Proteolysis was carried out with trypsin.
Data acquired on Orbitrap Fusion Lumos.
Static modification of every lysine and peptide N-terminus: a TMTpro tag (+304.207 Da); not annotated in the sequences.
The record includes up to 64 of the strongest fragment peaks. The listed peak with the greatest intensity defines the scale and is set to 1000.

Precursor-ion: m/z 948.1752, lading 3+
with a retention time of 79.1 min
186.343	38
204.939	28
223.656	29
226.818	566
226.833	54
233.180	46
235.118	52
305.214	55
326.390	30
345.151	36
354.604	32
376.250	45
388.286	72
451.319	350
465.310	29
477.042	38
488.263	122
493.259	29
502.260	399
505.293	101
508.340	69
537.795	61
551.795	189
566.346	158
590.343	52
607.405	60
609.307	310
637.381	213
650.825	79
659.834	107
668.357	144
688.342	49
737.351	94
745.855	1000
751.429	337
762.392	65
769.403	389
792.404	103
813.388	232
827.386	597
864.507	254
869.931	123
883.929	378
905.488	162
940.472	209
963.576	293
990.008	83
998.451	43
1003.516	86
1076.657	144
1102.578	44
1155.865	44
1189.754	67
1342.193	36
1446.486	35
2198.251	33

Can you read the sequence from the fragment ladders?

The precursor at m/z 948.1752 with charge 3+ has a neutral mass of 2841.504 Da.

y ladder as read from the C-terminus, with water plus a proton (19.018) as the base:
y1 451.319: +432.301 = K(+304.21)
y2 566.346: +115.027 = D
y3 637.381: +71.035 = A
y4 751.429: +114.048 = N
y5 864.507: +113.078 = L/I
y6 963.576: +99.069 = V
y7 1076.657: +113.081 = L/I
y8 1189.754: +113.097 = L/I
Remainder from the last y ion to MH+: 1652.76 = a gap (residues unknown)

b ions in order from the N-terminus, measured from a proton (1.007):
b1 376.250: +375.243 = A with the terminal +304.21
b2 505.293: +129.043 = E
b3 668.357: +163.064 = Y
b4 769.403: +101.046 = T
b6 1003.516: +234.113 = a gap that fits A + Y, or F + S, or H + P (order open)
b7 1102.578: +99.062 = V

From b 1102.578, y 1189.754 and the neutral mass: 551.19 = a gap (residues unknown)

The steps fix AEYT[gap 234.113]V[gap 551.19]LLVLNADK, where a mass stands for residues that they leave open. Leu and Ile weigh the same, so both are written L.

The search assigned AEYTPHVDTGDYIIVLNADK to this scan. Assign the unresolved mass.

PH weighs 234.112, for the gap of 234.113.
DTGDY weighs 551.186, for the gap of 551.19.
The peptide's calculated mass is 2841.505 Da.

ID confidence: 99%
Peak assignments: PH internal at 235.118, tag ion at 305.214, b1 at 376.250, y1 at 451.319, b6-H2O++ at 493.259, b6++ at 502.260, b2 at 505.293, b7++ at 551.795, y2 at 566.346, b8++ at 609.307, y3 at 637.381, b9-H2O++ at 650.825, b9++ at 659.834, b3 at 668.357, b10++ at 688.342, b11++ at 745.855, y4 at 751.429, b4 at 769.403, b12++ at 827.386, y5 at 864.507, b13++ at 883.929, b14++ at 940.472, y6 at 963.576, b15++ at 990.008, b6 at 1003.516, y7 at 1076.657, b7 at 1102.578, y8 at 1189.754